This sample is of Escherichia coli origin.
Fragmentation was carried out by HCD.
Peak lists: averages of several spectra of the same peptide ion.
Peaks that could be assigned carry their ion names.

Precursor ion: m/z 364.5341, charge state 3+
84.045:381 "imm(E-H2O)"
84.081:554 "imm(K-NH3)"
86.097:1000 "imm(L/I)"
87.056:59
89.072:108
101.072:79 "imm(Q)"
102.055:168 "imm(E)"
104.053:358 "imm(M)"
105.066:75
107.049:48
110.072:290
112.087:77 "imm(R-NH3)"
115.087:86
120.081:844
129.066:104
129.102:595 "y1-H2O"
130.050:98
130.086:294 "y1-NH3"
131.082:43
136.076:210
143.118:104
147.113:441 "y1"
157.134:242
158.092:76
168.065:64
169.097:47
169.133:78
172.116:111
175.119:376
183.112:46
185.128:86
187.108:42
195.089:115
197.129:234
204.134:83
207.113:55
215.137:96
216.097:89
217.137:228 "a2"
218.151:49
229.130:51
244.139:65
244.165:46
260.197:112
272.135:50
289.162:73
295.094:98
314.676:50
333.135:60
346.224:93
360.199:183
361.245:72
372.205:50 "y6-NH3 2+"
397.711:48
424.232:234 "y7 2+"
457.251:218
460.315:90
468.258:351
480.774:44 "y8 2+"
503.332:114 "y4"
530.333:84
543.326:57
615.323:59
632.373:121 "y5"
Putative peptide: MLSQESLRK - highly likely, 95%
Chemical formula: C45H82N14O15S | Share of listed intensity explained: 45% | Bond coverage: 5 of 8 | Protein: Multidrug resistance protein MdtB (mdtB, P76398) | Protein positions: 498-506 | Species: Escherichia coli | Order not fixed by the main ion series: S3-Q4, S6-R8